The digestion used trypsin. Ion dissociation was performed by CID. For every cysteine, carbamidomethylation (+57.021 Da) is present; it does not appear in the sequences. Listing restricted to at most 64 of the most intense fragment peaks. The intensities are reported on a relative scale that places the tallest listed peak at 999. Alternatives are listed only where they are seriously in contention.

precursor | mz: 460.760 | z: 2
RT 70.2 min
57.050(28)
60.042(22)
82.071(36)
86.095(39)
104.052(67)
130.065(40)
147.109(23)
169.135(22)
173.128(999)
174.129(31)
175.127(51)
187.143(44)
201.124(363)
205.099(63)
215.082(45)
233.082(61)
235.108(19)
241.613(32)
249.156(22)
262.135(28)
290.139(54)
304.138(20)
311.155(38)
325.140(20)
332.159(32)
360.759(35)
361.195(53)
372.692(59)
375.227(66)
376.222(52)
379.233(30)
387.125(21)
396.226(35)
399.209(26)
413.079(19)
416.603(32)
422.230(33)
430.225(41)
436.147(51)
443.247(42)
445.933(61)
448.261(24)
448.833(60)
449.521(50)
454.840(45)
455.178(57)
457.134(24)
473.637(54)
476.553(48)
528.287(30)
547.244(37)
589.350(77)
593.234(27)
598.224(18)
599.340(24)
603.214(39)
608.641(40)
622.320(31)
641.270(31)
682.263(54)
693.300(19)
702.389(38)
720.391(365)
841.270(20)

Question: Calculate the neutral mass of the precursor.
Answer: Neutral mass = 2 × (m/z − 1.00728) = 919.505 Da.

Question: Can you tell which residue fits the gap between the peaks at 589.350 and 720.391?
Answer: The gap comes to 131.041. The residue that fits is methionine (M), residue mass 131.040.

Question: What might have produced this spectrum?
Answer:
- SLMTLLDK | 0.90

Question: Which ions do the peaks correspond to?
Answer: 173.128 a2+; 720.391 y6+; 201.124 b2+; 589.350 y5+; 104.052 immonium M; 375.227 y3+; 443.247 TLLD internal; 86.095 immonium L/I; 702.389 y6-H2O+; 332.159 b3+; 528.287 b5-H2O+; 262.135 y2+; 147.109 y1+

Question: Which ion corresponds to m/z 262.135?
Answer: m/z 262.135, ion y2+, the last 2 residues (DK), charge 1+.

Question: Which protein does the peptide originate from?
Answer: MarR family transcriptional regulator (HFX_2962, I3R8R6), residues 64 to 71.

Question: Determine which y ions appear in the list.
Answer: y1, y2, y3, y5 and y6.

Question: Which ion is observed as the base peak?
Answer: Peak at m/z 173.128, assigned a2+: the first 2 residues (SL), charge 1+, minus CO.